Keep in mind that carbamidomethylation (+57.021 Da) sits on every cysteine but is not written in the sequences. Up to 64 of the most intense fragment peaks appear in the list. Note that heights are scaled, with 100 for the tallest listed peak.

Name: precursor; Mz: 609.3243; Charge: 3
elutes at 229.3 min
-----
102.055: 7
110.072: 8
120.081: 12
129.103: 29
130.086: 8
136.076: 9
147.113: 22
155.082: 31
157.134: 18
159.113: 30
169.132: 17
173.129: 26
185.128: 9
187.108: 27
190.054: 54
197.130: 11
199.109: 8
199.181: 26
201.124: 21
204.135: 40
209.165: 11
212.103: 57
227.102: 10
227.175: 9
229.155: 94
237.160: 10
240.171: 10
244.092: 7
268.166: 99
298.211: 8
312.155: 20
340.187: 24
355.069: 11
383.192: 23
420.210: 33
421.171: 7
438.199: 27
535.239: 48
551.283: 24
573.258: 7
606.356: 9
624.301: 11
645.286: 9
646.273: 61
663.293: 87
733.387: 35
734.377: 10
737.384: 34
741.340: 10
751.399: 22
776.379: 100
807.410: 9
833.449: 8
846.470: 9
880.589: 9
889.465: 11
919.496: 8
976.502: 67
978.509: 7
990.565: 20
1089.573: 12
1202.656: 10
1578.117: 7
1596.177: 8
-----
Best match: VSPNPELLSLLQN(deam)SEGK
Reliability: 0.99
PTMs: deamidation on N13
Precursor error: +2.3 ppm
Cleavages seen: 11 of 16
Source protein: Synaptopodin-2 (SYNPO2, Q9UMS6)
Taxon: Homo sapiens
Precursor neutral mass: 1824.951 Da
Explained peaks: {"E immonium": 102.06, "y1-18": 129.10, "y1-17": 130.09, "y1": 147.11, "a2": 159.11, "int. LS-28": 173.13, "b2": 187.11, "int. PE-28": 199.11, "int. LL-28": 199.18, "int. LS": 201.12, "y2": 204.14, "int. PN": 212.10, "int. PE": 227.10, "int. LL": 227.18, "int. QN(deam)": 244.09, "int. PEL": 340.19, "y4": 420.21, "int. PNPE": 438.20, "y5": 535.24, "int. PNPEL": 551.28, "b6": 624.30, "y6-18": 645.29, "y6-17": 646.27, "y6": 663.29, "b7": 737.38, "y7": 776.38, "b8-17": 833.45, "y8": 889.47, "b9-18": 919.50, "y9": 976.50, "y10": 1089.57, "y11": 1202.66}

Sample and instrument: Sample from Homo sapiens. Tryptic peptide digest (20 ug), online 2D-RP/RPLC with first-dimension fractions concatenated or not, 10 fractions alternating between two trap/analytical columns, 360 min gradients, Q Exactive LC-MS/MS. Protein cleavage by trypsin. The data were collected using HCD fragmentation.